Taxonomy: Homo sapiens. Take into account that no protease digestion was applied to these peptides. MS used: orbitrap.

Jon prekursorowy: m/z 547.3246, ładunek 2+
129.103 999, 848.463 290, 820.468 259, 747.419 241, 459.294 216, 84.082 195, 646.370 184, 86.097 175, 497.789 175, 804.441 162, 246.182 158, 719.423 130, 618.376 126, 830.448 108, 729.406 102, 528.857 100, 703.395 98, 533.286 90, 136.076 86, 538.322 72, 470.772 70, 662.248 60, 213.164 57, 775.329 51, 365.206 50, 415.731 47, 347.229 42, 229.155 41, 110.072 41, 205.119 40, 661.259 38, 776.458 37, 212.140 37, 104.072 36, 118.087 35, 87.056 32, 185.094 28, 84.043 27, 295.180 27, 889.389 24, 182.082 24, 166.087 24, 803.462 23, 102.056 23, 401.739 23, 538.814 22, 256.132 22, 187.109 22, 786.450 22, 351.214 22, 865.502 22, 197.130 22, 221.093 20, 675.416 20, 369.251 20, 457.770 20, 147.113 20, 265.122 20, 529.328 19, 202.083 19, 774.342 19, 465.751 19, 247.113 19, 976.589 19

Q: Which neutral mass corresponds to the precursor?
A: 1092.635 Da; that is (m/z − 1.00728) times 2.

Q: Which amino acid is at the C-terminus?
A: It is valine (V).

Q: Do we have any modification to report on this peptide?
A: No, nothing to report.

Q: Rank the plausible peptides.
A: RVYGGLTTKV 99%

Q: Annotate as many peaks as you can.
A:
84.082  imm K-NH3
86.097  imm L/I
118.087  y1
136.076  imm Y
221.093  internal YG
229.155  y2-NH3
246.182  y2
347.229  y3
365.206  b7-H2O++
415.731  b8-H2O++
533.286  b5
538.322  precursor-H2O++
538.814  precursor-NH3++
618.376  a6
646.370  b6
719.423  a7
729.406  b7-H2O
747.419  b7
820.468  a8
848.463  b8

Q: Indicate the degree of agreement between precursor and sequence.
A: Calc. m/z 547.3218, error +5.0 ppm.

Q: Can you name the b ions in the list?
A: b5, b6, b7 and b8.

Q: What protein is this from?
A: Programmed cell death 6-interacting protein (PDCD6IP, Q8WUM4), residues 606 to 615.

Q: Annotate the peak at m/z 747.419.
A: m/z 747.419 = b7; the first 7 residues (RVYGGLT), charge 1+.